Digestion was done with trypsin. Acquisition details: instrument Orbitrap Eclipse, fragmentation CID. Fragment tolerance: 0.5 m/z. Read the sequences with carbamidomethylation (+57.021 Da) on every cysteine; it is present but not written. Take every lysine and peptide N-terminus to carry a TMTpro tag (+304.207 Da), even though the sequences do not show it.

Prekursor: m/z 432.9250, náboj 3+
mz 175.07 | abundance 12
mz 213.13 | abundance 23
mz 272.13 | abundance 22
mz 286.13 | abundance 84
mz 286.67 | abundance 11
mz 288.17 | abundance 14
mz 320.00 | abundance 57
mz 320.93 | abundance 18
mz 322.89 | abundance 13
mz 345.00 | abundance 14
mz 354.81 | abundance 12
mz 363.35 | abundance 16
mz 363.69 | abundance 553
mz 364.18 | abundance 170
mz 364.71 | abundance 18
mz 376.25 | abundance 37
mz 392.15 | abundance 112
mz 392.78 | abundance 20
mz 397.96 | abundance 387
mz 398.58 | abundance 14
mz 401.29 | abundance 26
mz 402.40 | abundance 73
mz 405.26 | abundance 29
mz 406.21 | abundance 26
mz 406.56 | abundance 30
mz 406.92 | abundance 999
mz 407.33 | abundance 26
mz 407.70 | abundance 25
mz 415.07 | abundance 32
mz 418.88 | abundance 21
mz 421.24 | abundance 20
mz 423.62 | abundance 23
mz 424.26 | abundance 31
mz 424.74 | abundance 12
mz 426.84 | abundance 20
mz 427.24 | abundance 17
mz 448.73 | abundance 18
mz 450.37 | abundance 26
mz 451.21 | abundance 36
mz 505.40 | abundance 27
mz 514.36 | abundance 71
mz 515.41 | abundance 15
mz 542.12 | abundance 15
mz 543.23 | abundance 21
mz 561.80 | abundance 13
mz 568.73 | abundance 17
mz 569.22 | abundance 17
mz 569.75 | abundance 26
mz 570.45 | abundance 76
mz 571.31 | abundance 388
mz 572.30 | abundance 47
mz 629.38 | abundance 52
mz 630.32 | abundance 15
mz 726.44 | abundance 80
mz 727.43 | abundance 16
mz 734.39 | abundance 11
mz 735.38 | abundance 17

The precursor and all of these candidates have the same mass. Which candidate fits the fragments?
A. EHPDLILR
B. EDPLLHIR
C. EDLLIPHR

A, sequence EHPDLILR.

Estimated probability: 0.99
Explained peaks: 286.13 b2 2+, 363.69 y6 2+, 392.15 b4 2+, 401.29 y3, 505.40 b6 2+, 514.36 y4, 515.41 y4 isotope, 543.23 a2, 571.31 b2, 572.30 b2 isotope, 629.38 y5, 630.32 y5 isotope, 726.44 y6, 727.43 y6 isotope